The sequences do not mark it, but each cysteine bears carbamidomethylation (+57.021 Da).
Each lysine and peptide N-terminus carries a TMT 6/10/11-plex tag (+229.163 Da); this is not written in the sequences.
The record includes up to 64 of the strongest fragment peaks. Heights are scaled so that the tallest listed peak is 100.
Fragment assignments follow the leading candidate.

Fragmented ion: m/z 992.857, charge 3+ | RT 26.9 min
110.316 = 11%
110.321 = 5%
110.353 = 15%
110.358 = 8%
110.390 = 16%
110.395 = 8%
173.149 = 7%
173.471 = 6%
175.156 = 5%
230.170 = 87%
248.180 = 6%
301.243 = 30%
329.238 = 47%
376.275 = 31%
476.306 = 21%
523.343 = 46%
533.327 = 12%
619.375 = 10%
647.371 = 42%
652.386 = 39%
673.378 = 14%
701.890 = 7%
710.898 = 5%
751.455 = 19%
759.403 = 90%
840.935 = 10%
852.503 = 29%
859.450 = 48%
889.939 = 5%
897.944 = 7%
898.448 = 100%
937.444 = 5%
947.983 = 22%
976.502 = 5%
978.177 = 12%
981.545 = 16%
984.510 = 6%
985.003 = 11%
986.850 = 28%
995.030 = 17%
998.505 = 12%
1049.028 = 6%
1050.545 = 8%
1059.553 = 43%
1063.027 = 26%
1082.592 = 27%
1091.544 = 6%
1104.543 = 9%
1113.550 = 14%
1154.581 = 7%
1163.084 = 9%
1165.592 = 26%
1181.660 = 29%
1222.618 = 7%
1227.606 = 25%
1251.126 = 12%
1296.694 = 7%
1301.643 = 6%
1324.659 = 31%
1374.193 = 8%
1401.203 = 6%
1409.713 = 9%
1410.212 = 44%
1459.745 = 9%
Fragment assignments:
- y1+, 376.28
- y2+, 523.34
- y3+, 652.39
- y4+, 751.46
- y5+, 852.50
- y6+, 981.55
- y7+, 1082.59
- y8+, 1181.66
- y9+, 1296.69
- y10+, 1459.75
- y13++, 995.03
- y14++, 1059.55
- y16++, 1165.59
- y17++, 1222.62
- y18++, 1251.13
- y19++, 1324.66
- b1+, 329.24
- b2+, 476.31
- b3+, 533.33
- b4+, 647.37
- b6+, 859.45
- b8++, 673.38
- b9++, 701.89
- b10++, 759.40
- b11++, 840.94
- b12++, 898.45
- b13++, 947.98
- b14++, 998.51
- b15++, 1063.03
- b16++, 1113.55
- b17++, 1163.08
- b18++, 1227.61
- y14-H2O++, 1050.55
- b12-NH3++, 889.94
- b16-H2O++, 1104.54
- b17-NH3++, 1154.58
- a1+, 301.24
- a4+, 619.38
- precursor-H2O+++, 986.85
- tag ion, 230.17
Proposed sequence: VFGNPDEKGDYDVTETVEFK - 0.90
Mods: only the fixed ones | Protein: Serine-type endopeptidase-like protein (CTHT_0039850, G0S8P3) | Observed mass: 2975.549 Da

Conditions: The sample under study is from Thermochaetoides thermophila. The sample: strain: CGMCC 3.17990; material: mycelium; medium: CCM medium; time: 3 days growth; temperature: 30, 50 and 55 °C mixed in one TMT set; fraction: 10. Protein digestion was performed with trypsin. Fragmentation was carried out by HCD, with Q Exactive Plus as the instrument.